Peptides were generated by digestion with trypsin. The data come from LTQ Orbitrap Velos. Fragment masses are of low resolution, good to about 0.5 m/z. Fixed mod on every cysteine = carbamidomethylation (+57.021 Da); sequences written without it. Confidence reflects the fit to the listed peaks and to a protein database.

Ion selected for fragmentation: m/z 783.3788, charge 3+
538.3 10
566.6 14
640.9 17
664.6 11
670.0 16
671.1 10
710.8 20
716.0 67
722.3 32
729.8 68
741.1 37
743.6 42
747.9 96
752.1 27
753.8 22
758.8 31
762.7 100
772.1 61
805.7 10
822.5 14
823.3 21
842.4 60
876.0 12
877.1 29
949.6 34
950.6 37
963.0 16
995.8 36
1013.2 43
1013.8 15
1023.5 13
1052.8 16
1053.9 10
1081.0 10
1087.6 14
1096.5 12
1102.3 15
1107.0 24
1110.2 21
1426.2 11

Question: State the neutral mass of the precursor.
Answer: That works out to 2347.115 Da: (m/z − 1.00728) × 3.

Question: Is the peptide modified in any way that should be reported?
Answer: No, none to report.

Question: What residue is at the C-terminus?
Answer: Arginine, R.

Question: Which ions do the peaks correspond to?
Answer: 538.3 -> y4, 822.5 -> y6, 566.6 -> y9²⁺, 876.0 -> y14²⁺, 949.6 -> y15²⁺, 1013.2 -> y16²⁺, 741.1 -> y18³⁺, 842.4 -> b14²⁺, 1087.6 -> b18²⁺

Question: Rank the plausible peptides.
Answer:
1. KGHQFSCVCLHGDRKPHER - 0.99

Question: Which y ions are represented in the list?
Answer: y4, y6, y9, y14, y15, y16 and y18.

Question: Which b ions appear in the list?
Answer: b14 and b18.

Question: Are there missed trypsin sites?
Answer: Missed sites: 2, after K1 and R14.

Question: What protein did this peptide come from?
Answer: ATP-dependent RNA helicase DDX1 (DDX1, Q92499), residues 536 to 554.